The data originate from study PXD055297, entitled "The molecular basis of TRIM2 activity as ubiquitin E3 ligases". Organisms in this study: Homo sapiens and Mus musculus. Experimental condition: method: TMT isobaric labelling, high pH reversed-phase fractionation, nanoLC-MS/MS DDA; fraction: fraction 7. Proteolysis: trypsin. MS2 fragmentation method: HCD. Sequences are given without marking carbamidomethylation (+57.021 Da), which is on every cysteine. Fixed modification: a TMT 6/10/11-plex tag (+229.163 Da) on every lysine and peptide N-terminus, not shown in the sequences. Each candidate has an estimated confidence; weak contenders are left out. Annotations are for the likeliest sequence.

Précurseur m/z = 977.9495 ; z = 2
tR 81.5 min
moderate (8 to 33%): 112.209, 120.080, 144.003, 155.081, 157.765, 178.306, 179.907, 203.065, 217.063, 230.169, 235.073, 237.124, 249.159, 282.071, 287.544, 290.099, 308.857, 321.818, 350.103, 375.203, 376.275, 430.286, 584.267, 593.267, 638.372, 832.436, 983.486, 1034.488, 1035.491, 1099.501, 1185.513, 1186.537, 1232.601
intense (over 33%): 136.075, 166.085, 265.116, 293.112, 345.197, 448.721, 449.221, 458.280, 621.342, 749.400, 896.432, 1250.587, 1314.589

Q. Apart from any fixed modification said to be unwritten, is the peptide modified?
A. Reportable modification: yes; oxidation on M5.

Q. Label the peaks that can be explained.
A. y1+ +F at 166.085, y2+ +A at 237.124, b1+ +D at 345.197, b2+ +L at 458.280, b3+ +Y at 621.342, b4+ +Q at 749.400, b5+ +M[Oxidation] at 896.432, b8+ +SDS at 1185.513, b5-CH4SO+ at 832.436, a2+ at 430.286, int SD at 203.065, int M[Oxidation]S-H2O at 217.063, int M[Oxidation]S at 235.073, int YE-CO at 265.116, int SDS at 290.099, int YE at 293.112, int M[Oxidation]SD at 350.103, immonium F at 120.080, immonium Y at 136.075, whole tag at 230.169

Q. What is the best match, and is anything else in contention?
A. DLYQM[Oxidation]SDSQLYEAF
Confidence: secure
Other candidates: none close

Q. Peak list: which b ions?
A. b1, b2, b3, b4, b5 and b8.

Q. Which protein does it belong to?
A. Dihydropyrimidinase-related protein 1 (Crmp1, P97427, Mus musculus), residues 172 to 185.

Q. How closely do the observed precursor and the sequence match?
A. -1.3 ppm, based on a calculated m/z of 977.9507.